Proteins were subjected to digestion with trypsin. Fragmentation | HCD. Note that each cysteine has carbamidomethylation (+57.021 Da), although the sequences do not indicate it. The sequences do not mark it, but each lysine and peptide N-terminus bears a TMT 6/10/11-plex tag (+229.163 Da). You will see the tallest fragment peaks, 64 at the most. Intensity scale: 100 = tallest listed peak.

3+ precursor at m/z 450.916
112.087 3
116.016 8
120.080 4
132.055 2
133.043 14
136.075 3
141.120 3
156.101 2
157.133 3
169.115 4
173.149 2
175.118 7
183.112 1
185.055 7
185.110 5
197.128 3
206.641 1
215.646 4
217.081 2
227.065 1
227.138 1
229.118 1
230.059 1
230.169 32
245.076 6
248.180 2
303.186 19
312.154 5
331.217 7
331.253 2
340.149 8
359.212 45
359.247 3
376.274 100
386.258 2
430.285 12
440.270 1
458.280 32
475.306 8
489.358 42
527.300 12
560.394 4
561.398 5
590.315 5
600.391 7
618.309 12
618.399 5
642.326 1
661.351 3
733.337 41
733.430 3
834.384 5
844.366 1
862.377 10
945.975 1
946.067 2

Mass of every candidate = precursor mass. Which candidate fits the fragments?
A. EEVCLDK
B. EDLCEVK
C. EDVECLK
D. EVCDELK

Option D. Matched b and y ions stand at 2 for A, 2 for B, 4 for C and 9 for D.

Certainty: 0.99
Labelled peaks: y1 = 376.274, y2 = 489.358, y3 = 618.399, y4 = 733.430, b1 = 359.212, b2 = 458.280, b3 = 618.309, b4 = 733.337, b5 = 862.377, y1-NH3 = 359.247, y3-H2O = 600.391, b2-H2O = 440.270, b5-H2O = 844.366, a1 = 331.217, a2 = 430.285, a3 = 590.315, a5 = 834.384, int. DE-CO = 217.081, int. DE-H2O = 227.065, int. DE = 245.076, imm(C(cam)) = 133.043, whole tag = 230.169